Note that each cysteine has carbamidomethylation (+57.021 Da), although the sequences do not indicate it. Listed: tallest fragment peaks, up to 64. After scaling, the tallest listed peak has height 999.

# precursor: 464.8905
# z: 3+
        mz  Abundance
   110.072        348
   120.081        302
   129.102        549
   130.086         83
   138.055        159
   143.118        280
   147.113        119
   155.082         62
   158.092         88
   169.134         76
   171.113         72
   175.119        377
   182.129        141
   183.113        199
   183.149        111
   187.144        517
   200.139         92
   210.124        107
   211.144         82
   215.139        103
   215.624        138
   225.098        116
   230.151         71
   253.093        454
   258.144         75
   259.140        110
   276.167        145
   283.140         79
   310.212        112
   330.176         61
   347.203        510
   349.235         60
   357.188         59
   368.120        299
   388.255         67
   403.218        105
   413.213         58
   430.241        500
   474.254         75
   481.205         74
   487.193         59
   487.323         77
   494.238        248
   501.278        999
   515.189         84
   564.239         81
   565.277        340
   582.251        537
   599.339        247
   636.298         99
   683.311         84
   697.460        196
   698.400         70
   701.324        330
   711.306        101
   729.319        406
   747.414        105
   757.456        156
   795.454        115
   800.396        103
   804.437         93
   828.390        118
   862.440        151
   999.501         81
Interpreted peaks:
501.278: y5-CH4SO
582.251: b5
187.144: a2
347.203: y3
430.241: y4-CH4SO
729.319: b6
175.119: y1
110.072: imm. H
565.277: y5
701.324: a6
120.081: imm. F
368.120: DHD internal
494.238: y4
862.440: y8-CH4SO
276.167: y2
828.390: b7
259.140: y2-NH3
747.414: y7-CH4SO
800.396: a7
215.139: b2
711.306: b6-H2O
158.092: y1-NH3
515.189: DHDF internal
999.501: y9-CH4SO
564.239: b5-H2O
283.140: y5^2+
481.205: LDHD internal
330.176: y3-NH3
Possible identities:
- TLDHDFVAM[Oxidation]ATR [0.99]
Mods: oxidation on M9
Formula: C59H93N17O20S
Calculated monoisotopic mass: 1391.6503 Da
Precursor error: -0.5 ppm
Matched intensity: 60%
Cleavages seen: 8 of 11
Neutral mass: 1391.650 Da

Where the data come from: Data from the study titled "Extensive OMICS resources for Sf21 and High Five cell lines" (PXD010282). Species listed for the study: Spodoptera frugiperda and Trichoplusia ni. Sample conditions: strain: Sf21; material: cells; extract: tryptic peptides, high pH reversed-phase prefractionated; method: MaxQuant Andromeda peak list, HCD FTMS. Protein digestion was performed with trypsin. Fragment peaks have been charge-reduced to 1+ wherever their charge could be determined.